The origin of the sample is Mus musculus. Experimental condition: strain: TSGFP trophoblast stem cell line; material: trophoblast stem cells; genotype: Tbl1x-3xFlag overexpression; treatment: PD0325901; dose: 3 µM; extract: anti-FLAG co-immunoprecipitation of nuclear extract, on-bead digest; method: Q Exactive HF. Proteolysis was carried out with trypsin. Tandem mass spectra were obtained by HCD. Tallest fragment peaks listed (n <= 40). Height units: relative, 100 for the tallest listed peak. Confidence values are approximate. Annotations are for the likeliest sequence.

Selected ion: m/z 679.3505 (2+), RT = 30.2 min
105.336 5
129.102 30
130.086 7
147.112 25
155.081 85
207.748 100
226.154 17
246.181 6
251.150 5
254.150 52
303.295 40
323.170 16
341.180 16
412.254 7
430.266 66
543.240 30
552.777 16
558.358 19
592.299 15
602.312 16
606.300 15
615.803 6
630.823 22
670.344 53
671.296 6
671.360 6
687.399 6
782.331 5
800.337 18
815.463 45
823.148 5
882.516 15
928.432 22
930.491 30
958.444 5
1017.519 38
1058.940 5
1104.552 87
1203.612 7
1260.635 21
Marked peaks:
ion	m/z
y1-H2O	129.102
y1-NH3	130.086
y1	147.112
b2	155.081
a3	226.154
y2	246.181
b3	254.150
b4-H2O	323.170
b4	341.180
y4-H2O	412.254
y4	430.266
b6	543.240
y11²⁺	552.777
y5	558.358
y12²⁺	602.312
b13²⁺	606.300
y13²⁺	630.823
precursor-H2O²⁺	670.344
b8	671.296
y6	687.399
b9-H2O	782.331
b9	800.337
y8	815.463
b10	928.432
y9	930.491
y10	1017.519
y11	1104.552
y12	1203.612
y13	1260.635
Possible identities:
- PGVSSDGAEKPSVK 99%
Modified residues: none
Theoretical neutral mass: 1356.6885 Da
Mass error: -1.5 ppm
Matched intensity: 79%
Backbone bonds with an ion: 11 of 13
Neutral mass: 1356.686 Da
Residues the ladder does not order: G7-A8, P11-S12